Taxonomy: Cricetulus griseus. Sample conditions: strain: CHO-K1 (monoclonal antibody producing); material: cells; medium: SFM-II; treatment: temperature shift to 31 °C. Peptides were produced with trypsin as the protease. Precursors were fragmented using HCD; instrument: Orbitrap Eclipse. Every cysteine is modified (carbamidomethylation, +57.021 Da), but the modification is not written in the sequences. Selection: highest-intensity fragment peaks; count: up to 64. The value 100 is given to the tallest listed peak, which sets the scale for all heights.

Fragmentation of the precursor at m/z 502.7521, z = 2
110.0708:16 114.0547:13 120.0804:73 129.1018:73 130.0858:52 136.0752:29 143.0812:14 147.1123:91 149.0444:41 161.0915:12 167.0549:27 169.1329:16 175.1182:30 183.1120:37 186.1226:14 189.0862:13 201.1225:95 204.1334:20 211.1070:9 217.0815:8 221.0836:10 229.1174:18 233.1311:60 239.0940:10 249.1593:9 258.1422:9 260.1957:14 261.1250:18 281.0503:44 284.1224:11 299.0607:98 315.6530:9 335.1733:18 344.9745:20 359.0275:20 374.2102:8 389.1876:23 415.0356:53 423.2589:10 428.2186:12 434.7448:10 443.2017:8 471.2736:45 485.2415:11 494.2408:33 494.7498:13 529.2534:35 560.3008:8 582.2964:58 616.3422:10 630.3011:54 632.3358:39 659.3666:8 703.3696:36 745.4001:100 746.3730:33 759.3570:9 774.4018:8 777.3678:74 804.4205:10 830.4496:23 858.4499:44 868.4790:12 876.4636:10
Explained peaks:
y(1)	147.1123
y(5)	616.3422
y(6)	703.3696
y(7)	804.4205
b(1)	114.0547
y(1)-H2O	129.1018
y(1)-NH3	130.0858
y(2)-NH3	258.1422
b(3)-H2O	284.1224
prec-NH3^2	494.2408
Leading candidate: [Acetyl]-ASTSNNLQK (probable)
Modifications: acetylation on the N-terminus; Formula: C40H69N13O17; Error: -3.8 ppm; Intensity explained: 18%; Cleavages seen: 5 of 8; Order not fixed by the main ion series: N5-Q8